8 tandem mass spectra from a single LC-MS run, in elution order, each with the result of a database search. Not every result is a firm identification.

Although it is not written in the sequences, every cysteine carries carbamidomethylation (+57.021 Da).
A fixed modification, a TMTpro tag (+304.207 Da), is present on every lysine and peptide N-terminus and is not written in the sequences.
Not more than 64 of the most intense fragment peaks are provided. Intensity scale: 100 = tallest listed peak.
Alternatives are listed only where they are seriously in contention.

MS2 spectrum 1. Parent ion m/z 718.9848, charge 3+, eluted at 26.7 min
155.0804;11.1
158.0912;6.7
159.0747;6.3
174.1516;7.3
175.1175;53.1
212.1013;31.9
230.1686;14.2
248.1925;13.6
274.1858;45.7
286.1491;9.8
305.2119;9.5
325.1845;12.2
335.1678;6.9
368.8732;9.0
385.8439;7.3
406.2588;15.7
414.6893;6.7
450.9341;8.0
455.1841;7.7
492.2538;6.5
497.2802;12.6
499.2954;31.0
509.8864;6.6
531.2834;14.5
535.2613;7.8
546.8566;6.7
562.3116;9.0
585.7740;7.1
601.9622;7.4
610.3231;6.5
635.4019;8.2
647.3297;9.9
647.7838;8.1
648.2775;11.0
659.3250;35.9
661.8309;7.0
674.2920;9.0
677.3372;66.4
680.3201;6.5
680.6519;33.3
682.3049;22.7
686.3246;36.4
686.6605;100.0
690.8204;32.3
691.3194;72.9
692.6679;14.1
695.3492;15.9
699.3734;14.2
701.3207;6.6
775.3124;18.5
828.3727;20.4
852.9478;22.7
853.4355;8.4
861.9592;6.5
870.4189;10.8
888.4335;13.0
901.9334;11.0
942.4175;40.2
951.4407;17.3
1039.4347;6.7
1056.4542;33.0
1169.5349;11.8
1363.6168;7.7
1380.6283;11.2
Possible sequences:
1. TS(+79.97)SDPNLNNHCQEVR (weak)
2. TSS(+79.97)DPNLNNHCQEVR (weak)
Fragment matches for the leading candidate: y1 at 175.12, y2 at 274.19, y4 at 531.28, y5 at 691.32, y6 at 828.37, y6 2+ at 414.69, y7 at 942.42, y8 at 1056.45, y9 at 1169.53, y11 at 1380.63, y11 2+ at 690.82, b1 at 406.26, b4 at 775.31, y1-NH3 at 158.09, y5-NH3 at 674.29, y8-NH3 at 1039.43, y11-NH3 at 1363.62, y11-NH3 2+ at 682.30, b3-H3PO4 at 562.31, b4-H3PO4 at 677.34, b6-H3PO4 at 888.43, parent-H3PO4 3+ at 686.32, int(PN) at 212.10, int(PNL) at 325.18, tag ion at 305.21

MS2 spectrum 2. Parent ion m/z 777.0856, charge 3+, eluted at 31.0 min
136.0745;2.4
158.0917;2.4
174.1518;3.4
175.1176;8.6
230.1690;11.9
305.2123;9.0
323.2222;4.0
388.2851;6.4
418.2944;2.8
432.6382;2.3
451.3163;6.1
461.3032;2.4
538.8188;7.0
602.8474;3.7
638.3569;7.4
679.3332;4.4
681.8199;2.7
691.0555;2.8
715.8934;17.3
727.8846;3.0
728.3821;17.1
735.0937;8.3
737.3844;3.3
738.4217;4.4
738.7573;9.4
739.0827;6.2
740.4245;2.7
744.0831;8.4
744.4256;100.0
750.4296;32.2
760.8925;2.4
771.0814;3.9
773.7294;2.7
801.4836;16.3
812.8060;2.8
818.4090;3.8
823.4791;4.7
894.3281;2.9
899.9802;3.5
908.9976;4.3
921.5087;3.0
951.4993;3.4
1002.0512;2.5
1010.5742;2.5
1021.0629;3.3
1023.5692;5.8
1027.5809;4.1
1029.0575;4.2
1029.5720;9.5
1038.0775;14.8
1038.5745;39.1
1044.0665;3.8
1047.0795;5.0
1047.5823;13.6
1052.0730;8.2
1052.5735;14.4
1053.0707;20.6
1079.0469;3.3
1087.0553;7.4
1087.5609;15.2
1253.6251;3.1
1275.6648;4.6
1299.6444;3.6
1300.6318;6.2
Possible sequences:
1. LARSS(+79.97)PEQPRPSTSK (strong)
2. LARS(+79.97)SPEQPRPSTSK (very weak)
Monoisotopic mass: 2328.2448 Da
Fragment matches for the leading candidate: y1 at 451.32, y5 at 823.48, y7 2+ at 538.82, y8 2+ at 602.85, y10 2+ at 715.89, b1 at 418.29, b3 2+ at 323.22, b5-H3PO4 at 801.48, b7-H3PO4 at 1027.58, parent-H3PO4 3+ at 744.43, parent-H2O 3+ at 771.08, tag ion at 305.21

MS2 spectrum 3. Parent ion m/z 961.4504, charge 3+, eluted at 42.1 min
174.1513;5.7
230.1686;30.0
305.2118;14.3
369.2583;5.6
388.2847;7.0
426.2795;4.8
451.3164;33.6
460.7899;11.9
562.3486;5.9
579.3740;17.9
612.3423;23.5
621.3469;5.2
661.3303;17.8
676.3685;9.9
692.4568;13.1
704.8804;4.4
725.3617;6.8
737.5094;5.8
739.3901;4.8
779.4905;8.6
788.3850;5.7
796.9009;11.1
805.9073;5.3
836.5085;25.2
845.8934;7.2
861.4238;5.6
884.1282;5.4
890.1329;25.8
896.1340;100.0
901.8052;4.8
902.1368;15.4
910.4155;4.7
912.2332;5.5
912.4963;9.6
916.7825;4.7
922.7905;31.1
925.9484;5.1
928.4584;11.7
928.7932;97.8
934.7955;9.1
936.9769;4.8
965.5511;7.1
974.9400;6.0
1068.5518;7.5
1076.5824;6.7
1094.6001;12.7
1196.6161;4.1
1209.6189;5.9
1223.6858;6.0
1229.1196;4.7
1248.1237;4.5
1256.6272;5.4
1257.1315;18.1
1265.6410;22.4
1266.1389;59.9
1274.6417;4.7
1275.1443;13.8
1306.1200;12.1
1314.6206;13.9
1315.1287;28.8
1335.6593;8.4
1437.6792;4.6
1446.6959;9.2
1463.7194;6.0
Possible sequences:
1. KNS(+79.97)STDQGS(+79.97)DEEGSLQK (strong)
2. KNSS(+79.97)TDQGS(+79.97)DEEGSLQK (very weak)
Monoisotopic mass: 2881.3565 Da
Fragment matches for the leading candidate: y1 at 451.32, y2 at 579.37, y3 at 692.46, y4 at 779.49, y5 at 836.51, y6 at 965.55, y7 at 1094.60, y8 at 1209.62, b1 at 737.51, b1 2+ at 369.26, b2 2+ at 426.28, b6 2+ at 661.33, b7 2+ at 725.36, y2-NH3 at 562.35, y7-H2O at 1076.58, y10-H3PO4 at 1335.66, y11-H3PO4 at 1463.72, b3-H3PO4 2+ at 460.79, b6-H3PO4 at 1223.69, b6-H3PO4 2+ at 612.34, b7-H3PO4 2+ at 676.37, b8-H3PO4 2+ at 704.88, b9-H3PO4 2+ at 788.39, b10-H3PO4 2+ at 845.89, b11-H3PO4 2+ at 910.42, b12-H3PO4 2+ at 974.94, parent-H3PO4 3+ at 928.79, tag ion at 305.21

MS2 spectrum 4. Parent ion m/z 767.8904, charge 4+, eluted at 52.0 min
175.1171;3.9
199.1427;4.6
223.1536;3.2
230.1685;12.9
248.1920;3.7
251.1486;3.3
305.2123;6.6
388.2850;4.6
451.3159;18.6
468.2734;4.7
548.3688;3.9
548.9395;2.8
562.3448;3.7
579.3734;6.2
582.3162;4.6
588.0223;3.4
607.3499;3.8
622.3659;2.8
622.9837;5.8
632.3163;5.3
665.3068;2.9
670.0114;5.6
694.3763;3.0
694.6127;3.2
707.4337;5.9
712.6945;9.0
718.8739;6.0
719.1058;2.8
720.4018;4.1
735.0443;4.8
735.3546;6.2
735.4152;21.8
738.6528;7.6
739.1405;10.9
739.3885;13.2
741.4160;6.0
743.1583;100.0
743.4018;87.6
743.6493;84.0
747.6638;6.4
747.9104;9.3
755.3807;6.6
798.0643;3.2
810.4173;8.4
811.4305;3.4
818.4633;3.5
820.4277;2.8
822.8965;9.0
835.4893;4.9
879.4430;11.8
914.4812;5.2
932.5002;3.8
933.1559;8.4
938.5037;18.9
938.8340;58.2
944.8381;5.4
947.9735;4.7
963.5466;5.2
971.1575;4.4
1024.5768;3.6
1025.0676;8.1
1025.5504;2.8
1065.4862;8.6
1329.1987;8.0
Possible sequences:
1. SFSENGDRS(+79.97)QHLLHLQQQQK (moderate)
2. S(+79.97)FSENGDRSQHLLHLQQQQK (very weak)
Fragment matches for the leading candidate: y1 at 451.32, y2 at 579.37, y3 at 707.43, y4 at 835.49, y5 at 963.55, y7 2+ at 607.35, b4 at 755.38, y2-NH3 at 562.34, y4-NH3 at 818.46, b12-H3PO4 2+ at 822.90, b13-H3PO4 2+ at 879.44, b14-H3PO4 2+ at 947.97, tag ion at 305.21

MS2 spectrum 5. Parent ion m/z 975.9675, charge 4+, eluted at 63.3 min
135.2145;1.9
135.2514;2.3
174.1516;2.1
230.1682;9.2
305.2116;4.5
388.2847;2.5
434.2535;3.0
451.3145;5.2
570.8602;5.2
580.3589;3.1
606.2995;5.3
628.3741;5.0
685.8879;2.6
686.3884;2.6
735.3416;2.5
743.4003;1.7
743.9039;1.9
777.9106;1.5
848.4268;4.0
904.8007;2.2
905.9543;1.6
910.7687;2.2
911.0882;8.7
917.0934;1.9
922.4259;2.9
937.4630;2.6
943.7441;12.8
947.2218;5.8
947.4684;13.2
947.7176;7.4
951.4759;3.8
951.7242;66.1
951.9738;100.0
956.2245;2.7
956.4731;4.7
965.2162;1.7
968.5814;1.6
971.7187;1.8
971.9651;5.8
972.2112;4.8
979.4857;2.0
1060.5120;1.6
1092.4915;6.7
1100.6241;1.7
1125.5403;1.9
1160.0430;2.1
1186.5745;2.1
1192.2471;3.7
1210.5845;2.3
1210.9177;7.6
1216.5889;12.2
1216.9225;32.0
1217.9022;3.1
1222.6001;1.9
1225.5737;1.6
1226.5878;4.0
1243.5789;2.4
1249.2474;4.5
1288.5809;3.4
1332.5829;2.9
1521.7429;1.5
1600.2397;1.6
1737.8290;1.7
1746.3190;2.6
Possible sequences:
1. EGDELEDNGKNFYES(+79.97)DDDQKEK (strong)
Monoisotopic mass: 3899.8732 Da
Fragment matches: y1 at 451.31, y2 at 580.36, y4 2+ at 570.86, y5 2+ at 628.37, y6 2+ at 685.89, y7 2+ at 743.40, b1 at 434.25, b3 at 606.30, b4 at 735.34, b5 at 848.43, b7 at 1092.49, b13 2+ at 1060.51, y8-H3PO4 2+ at 777.91, parent-H3PO4 4+ at 951.48, parent-NH3 4+ at 971.72, tag ion at 305.21, y6 2+ isotope at 686.39, y7 2+ isotope at 743.90, parent-NH3 4+ isotope at 971.97, parent-NH3 4+ 2nd isotope at 972.21

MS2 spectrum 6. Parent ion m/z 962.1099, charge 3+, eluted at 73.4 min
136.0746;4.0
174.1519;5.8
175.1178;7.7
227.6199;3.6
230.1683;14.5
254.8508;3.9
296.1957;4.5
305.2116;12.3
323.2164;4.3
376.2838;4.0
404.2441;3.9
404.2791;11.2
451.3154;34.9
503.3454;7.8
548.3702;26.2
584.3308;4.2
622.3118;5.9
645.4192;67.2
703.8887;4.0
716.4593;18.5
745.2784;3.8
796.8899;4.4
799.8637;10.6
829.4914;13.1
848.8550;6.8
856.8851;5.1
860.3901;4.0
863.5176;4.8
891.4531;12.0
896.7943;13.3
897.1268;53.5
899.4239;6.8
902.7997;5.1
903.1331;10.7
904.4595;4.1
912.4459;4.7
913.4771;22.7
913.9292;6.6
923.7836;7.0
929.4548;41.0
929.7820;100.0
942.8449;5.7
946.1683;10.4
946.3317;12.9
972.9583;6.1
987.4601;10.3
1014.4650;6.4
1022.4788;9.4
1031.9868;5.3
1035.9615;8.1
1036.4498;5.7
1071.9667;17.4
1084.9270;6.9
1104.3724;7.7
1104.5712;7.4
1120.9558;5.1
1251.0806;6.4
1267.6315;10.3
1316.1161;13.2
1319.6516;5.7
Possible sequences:
1. ERRT(+79.97)PS(+79.97)DDEEDNLFAPPK (strong)
Monoisotopic mass: 2883.3338 Da
Fragment matches: y1 at 451.32, y2 at 548.37, y3 at 645.42, y3 2+ at 323.22, y4 at 716.46, y5 at 863.52, b14 2+ at 1084.93, b4-H3PO4 at 829.49, b11-H3PO4 2+ at 848.86, b12-NH3 2+ at 946.33, b14-H3PO4 2+ at 1035.96, parent-H3PO4 3+ at 929.45, tag ion at 305.21, parent-H3PO4 3+ isotope at 929.78

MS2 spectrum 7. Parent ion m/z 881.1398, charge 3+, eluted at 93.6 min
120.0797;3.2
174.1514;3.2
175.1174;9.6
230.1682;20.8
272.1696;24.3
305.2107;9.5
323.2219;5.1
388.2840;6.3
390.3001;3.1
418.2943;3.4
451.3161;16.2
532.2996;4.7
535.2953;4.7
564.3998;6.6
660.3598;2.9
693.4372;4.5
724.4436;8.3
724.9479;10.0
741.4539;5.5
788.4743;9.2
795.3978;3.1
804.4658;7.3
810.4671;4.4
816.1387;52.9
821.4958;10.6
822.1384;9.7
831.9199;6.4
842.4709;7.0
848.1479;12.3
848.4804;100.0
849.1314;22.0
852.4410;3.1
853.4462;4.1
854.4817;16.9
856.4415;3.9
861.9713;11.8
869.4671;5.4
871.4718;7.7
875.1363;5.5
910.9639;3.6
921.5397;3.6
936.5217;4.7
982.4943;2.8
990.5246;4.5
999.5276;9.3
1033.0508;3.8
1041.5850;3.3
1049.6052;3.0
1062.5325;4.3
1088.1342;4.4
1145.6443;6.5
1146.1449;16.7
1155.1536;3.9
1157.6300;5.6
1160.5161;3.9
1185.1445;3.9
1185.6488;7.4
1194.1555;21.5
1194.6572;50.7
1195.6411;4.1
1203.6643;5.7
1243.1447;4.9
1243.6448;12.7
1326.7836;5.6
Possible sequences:
1. SAS(+79.97)QSSLDKLDQELK (very weak)
2. S(+79.97)ASQSSLDKLDQELK (very weak)
3. SASQS(+79.97)SLDKLDQELK (very weak)
4. SASQSS(+79.97)LDKLDQELK (very weak)
Fragment matches for the leading candidate: y1 at 451.32, y2 at 564.40, y3 at 693.44, y4 at 821.50, y5 at 936.52, y6 at 1049.61, y7 2+ at 741.45, b8 at 1160.52, b10 2+ at 853.45, b11 2+ at 910.96, y4-NH3 at 804.47, b3-H3PO4 at 532.30, b4-H3PO4 at 660.36, b8-H3PO4 at 1062.53, b11-H3PO4 2+ at 861.97, b13-H3PO4 2+ at 990.52, parent-H3PO4 3+ at 848.48, parent-H2O 3+ at 875.14, tag ion at 305.21

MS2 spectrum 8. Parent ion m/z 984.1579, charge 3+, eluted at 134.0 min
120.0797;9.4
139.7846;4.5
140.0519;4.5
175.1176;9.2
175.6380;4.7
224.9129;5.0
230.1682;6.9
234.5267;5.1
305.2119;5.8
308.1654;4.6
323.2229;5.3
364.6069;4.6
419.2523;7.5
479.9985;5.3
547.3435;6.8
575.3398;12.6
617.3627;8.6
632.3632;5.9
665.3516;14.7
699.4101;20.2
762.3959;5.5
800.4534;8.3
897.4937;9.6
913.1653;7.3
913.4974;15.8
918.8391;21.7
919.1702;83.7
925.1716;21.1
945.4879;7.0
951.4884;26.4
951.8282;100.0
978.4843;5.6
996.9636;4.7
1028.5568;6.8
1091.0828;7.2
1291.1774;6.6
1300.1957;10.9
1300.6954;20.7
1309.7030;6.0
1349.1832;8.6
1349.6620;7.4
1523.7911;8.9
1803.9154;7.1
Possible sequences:
1. NGVGPAPS(+79.97)LSELDLRPPS(+79.97)PINLSR (weak)
2. NGVGPAPSLS(+79.97)ELDLRPPS(+79.97)PINLSR (very weak)
Fragment matches for the leading candidate: y1 at 175.12, y6 at 699.41, y11 2+ at 665.35, b1 at 419.25, b3 at 575.34, b4 at 632.36, b6 at 800.45, b7 at 897.49, b13-H3PO4 at 1523.79, a3 at 547.34, parent-H3PO4 3+ at 951.49, parent-NH3 3+ at 978.48, tag ion at 305.21

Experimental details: Species listed for the study: Homo sapiens and Bos taurus. The study develops a post-labelling treatment to reverse over-labelling of serine, threonine and tyrosine residues by NHS-ester isobaric (TMT) reagents, aiming to improve identification and quantitation. A BSA/casein digest was treated with methanol, ammonium hydroxide, hydroxylamine or methylamine, and TMTpro-labelled Expi293 human cell peptides were quenched with Tris, hydroxylamine or methylamine, then pooled and phospho-enriched to test compatibility with phosphopeptides. Conditions of this sample: strain: Expi293; material: cell line tryptic peptides; treatment: pooled quench conditions; extract: phosphopeptide enriched (Zr IMAC); pooled channels: Tris, hydroxylamine, methylamine quench. Protein digestion was performed with trypsin. Which instrument and fragmentation? Orbitrap Ascend and HCD.